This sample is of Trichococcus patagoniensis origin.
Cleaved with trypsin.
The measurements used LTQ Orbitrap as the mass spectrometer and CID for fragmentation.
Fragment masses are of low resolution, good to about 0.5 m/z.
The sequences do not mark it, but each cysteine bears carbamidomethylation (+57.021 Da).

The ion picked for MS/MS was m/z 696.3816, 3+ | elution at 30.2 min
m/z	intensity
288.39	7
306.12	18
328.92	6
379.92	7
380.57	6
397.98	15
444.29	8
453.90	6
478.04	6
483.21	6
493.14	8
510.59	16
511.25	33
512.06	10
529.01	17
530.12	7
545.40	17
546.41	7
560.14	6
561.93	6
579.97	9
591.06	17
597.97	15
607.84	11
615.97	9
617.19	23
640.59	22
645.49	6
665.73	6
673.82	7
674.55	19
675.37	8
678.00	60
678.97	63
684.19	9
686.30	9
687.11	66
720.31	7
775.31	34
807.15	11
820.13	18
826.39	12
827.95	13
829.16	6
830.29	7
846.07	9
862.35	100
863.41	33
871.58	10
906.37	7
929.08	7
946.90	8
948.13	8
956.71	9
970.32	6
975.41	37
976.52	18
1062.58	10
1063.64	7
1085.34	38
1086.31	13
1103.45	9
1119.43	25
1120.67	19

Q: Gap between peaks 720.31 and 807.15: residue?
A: The residue mass of serine (S) is 87.03, which matches the gap of 86.84.

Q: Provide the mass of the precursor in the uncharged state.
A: Mass (neutral) 2086.123 Da, computed as (m/z − 1.00728) × 3.

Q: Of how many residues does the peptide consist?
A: The peptide is 19 residues long.

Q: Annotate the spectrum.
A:
* 510.59 = y9++
* 807.15 = y7+
* 684.19 = b13++
* 720.31 = y6+
* 906.37 = y8+
* 288.39 = y2+
* 453.90 = y8++
* 560.14 = y5+
* 665.73 = y12++

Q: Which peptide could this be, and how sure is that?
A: IGELSKETPIIVSCQSGLR
Probability correct: 0.99

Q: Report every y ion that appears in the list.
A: y2, y5, y6, y7, y8, y9 and y12.

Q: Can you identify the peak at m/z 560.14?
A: m/z 560.14, ion y5+, the last 5 residues (QSGLR), charge 1+.